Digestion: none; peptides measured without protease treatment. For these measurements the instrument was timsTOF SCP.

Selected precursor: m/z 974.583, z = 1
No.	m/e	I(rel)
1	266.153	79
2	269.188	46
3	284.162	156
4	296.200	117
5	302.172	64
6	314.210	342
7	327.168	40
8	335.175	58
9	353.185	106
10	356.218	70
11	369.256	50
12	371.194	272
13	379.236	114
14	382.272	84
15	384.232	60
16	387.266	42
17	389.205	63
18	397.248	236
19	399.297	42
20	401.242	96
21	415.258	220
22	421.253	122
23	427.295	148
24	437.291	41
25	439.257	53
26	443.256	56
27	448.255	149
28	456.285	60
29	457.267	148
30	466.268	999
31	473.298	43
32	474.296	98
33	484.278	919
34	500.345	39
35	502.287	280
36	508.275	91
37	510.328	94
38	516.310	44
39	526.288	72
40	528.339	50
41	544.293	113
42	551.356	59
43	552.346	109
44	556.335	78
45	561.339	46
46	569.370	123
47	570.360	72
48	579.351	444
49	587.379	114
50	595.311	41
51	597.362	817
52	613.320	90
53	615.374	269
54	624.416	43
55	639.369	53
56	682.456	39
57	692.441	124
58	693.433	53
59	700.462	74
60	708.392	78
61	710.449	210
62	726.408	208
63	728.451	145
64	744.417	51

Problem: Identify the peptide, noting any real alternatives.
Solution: SLISTILEV
Confidence in the match: strong, 95%

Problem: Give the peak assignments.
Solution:
int(IST-H2O)	284.162
int(IST)	302.172
b3	314.210
int(ILE)	356.218
b4	401.242
int(LIST)	415.258
int(TILE)	457.267
y4	473.298
a5	474.296
b5-H2O	484.278
b5	502.287
y5-H2O	556.335
a6	587.379
b6-H2O	597.362
b6	615.374
a7	700.462
b7-H2O	710.449
b7	728.451

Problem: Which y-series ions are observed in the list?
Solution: y4.

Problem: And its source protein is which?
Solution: Phospholipase A-2-activating protein (PLAA, Q9Y263), residues 727 to 735.

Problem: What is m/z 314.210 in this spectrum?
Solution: The peak at m/z 314.210 is b3: the first 3 residues (SLI), charge 1+.

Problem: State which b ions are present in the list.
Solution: b3, b4, b5, b6 and b7.